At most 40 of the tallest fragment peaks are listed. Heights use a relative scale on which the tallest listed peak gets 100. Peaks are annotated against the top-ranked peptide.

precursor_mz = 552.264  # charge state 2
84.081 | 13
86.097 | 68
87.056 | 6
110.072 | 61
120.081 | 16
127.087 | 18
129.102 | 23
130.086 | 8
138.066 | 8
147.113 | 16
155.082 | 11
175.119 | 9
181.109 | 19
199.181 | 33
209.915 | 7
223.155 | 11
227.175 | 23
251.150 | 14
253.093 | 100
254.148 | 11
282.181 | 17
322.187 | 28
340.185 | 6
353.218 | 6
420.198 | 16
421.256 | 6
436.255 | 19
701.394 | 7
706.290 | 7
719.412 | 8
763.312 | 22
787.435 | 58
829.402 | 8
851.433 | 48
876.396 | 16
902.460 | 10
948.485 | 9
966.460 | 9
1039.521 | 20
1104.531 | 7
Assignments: 84.081 Imm-K-NH3; 86.097 Imm-L/I; 110.072 Imm-H; 120.081 Imm-F; 129.102 y1-H2O; 130.086 y1-NH3; 147.113 y1; 253.093 b2; 340.185 int. PLE; 787.435 y7-CH4SO; 851.433 y7; 902.460 y8-CH4SO; 966.460 y8
Peptide matches:
1) HDPLEM(+15.99)AFK: 65%
Precursor neutral mass: 1102.513 Da

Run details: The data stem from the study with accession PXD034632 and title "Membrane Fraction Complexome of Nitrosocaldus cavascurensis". The sample comes from Candidatus Nitrosocaldus cavascurensis. Enzyme: trypsin. Which instrument? Q Exactive HF. The peak lists were processed by MaxQuant, which moves fragments of known charge to their 1+ m/z.